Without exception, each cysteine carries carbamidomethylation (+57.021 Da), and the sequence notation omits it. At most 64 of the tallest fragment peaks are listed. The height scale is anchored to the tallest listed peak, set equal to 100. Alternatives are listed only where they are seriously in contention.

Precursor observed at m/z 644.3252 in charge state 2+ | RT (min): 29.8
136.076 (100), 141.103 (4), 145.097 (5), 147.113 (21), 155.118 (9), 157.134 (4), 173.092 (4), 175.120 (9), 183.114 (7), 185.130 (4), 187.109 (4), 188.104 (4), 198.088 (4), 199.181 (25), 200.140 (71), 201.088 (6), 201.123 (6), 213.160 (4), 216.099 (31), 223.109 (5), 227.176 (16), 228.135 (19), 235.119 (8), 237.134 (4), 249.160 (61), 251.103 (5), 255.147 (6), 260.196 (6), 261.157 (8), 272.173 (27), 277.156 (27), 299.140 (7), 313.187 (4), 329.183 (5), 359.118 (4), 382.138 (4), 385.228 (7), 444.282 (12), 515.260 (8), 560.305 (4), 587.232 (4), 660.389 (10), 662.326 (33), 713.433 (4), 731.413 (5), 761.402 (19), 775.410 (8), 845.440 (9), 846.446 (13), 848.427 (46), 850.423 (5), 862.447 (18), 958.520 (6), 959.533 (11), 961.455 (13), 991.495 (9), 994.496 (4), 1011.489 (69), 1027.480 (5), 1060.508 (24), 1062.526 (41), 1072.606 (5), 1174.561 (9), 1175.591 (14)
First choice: LYYSVFNEPR
Match confidence: 99%
Also possible: none
Share of listed intensity explained: 45%
Measured neutral mass: 1286.636 Da
Fragment matches: 136.08 -> Y immonium | 175.12 -> y1 | 187.11 -> int SV | 223.11 -> int YS-CO | 249.16 -> a2 | 251.10 -> int YS | 255.15 -> y2-NH3 | 272.17 -> y2 | 277.16 -> b2 | 515.26 -> y4 | 662.33 -> y5 | 761.40 -> y6 | 848.43 -> y7 | 1011.49 -> y8 | 1174.56 -> y9
Looks chimeric with: ILAESDGIMIAR/2 at m/z 644.85, with 227.18 -> b2 | 660.39 -> y6 | 862.45 -> y8 | 991.50 -> y9 | 1062.53 -> y10

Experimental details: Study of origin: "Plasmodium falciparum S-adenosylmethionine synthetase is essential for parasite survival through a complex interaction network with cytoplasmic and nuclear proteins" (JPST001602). Conditions of this sample: organism: Plasmodium falciparum; strain: NF54; extract: streptavidin pull-down of biotinylated proteins; method: nanoLC-MS/MS Orbitrap Exploris 480 DDA positive mode. Enzyme used for proteolysis: trypsin. These are HCD spectra.